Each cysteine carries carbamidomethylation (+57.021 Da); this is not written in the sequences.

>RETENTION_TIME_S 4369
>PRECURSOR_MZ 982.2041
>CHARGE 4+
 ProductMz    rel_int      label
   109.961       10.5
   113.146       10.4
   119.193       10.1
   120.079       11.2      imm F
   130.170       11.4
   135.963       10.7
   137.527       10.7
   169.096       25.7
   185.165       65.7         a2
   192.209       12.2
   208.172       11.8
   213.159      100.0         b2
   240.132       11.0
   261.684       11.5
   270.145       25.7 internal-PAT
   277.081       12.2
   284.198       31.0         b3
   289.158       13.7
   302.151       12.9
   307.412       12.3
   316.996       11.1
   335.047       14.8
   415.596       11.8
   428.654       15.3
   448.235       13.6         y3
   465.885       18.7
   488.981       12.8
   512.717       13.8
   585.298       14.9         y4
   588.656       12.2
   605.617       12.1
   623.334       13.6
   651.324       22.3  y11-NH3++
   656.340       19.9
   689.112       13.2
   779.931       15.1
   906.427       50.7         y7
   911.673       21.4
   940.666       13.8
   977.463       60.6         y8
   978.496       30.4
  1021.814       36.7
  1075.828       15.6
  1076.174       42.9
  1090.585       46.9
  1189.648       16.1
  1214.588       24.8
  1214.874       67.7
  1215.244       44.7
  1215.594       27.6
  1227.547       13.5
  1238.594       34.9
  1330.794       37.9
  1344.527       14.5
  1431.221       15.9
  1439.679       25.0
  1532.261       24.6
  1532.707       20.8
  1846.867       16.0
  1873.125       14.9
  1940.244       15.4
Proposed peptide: VLAPATFYAICQQDSCHQEQVCEVIASYAHLCR via the M+1 peak - tentative, 55%
Neutral mass: 3924.787 Da (M+1 peak)

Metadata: Source species: Homo sapiens. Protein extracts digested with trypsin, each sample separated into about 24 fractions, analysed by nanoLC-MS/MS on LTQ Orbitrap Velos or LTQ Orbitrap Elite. The peptides come from proteins digested with trypsin. Fragmentation type: HCD.